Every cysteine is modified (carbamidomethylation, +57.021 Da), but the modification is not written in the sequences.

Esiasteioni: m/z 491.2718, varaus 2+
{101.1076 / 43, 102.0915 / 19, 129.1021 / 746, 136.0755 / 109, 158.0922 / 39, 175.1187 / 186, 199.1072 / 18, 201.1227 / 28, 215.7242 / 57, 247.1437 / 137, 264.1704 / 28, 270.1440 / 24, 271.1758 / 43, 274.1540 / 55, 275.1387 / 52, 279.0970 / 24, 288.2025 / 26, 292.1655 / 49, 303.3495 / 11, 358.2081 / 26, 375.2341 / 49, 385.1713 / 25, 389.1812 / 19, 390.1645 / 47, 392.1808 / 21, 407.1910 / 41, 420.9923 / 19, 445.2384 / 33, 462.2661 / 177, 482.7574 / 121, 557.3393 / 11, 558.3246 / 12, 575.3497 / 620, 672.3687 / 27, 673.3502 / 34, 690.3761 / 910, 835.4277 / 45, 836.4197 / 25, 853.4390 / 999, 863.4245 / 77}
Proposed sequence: KYDLSSLR - confident
Mass error: -0.0 ppm
Explained intensity: 77%
Bonds covered: 7 of 7
Peak annotations: 175.1187 is y1, 288.2025 is y2, 375.2341 is y3, 462.2661 is y4, 575.3497 is y5, 690.3761 is y6, 853.4390 is y7, 292.1655 is b2, 407.1910 is b3, 158.0922 is y1-17, 271.1758 is y2-17, 358.2081 is y3-17, 445.2384 is y4-17, 557.3393 is y5-18, 558.3246 is y5-17, 672.3687 is y6-18, 673.3502 is y6-17, 835.4277 is y7-18, 836.4197 is y7-17, 274.1540 is b2-18, 275.1387 is b2-17, 389.1812 is b3-18, 390.1645 is b3-17, 101.1076 is a1, 264.1704 is a2, 482.7574 is p-17^2, 201.1227 is int. LS, 279.0970 is int. YD, 392.1808 is int. YDL, 136.0755 is Y immonium

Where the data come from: The sample was obtained from Nautilia sp. PV-1. Sample details: strain: PV-1; material: cells; genome: NZ_CP026530. The digestion used trypsin. The instrument used was Q Exactive HF.